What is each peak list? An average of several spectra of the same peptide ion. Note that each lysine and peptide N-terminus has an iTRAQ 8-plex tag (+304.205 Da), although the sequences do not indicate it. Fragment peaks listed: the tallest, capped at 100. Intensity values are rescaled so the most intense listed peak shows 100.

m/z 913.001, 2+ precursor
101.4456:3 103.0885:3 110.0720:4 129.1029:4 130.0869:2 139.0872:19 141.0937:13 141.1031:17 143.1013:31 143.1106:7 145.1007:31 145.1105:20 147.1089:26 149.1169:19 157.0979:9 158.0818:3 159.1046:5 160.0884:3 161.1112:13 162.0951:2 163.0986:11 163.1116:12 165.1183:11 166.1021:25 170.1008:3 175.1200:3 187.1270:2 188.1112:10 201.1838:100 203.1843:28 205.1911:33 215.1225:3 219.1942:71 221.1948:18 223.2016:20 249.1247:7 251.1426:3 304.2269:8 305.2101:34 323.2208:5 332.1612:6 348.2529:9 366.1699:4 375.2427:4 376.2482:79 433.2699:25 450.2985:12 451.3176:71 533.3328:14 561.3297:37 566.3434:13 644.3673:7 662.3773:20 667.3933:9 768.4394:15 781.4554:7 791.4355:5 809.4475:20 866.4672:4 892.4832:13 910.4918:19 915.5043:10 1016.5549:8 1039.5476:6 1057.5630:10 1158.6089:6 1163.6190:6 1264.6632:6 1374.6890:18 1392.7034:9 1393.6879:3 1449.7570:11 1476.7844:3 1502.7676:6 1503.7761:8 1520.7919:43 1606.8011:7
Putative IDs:
  AGQTFTFTTDK (99%)
Theoretical neutral mass: 1823.9879 Da | Protein match: Pyruvate kinase I (pykF, P0AD61) | Residues: 87-97 | Taxon: Escherichia coli | Order taken from the database: none
Interpreted peaks: b1 (376.2482), y1 (451.3176), b3 (561.3297), tag ion (305.2101), b2 (433.2699), b5 (809.4475), b4 (662.3773), b6 (910.4918), b10 (1374.6890), y4 (768.4394), a3 (533.3328), y2 (566.3434), b6-H2O (892.4832), y10 (1449.7570), y5 (915.5043), b7 (1057.5630), y3 (667.3933), a1 (348.2529), y6 (1016.5549), b4-H2O (644.3673), a5 (781.4554), y7 (1163.6190), b7-H2O (1039.5476), b8 (1158.6089), y8 (1264.6632), b5-H2O (791.4355)

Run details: Taxonomy: Escherichia coli. Fragmentation: HCD.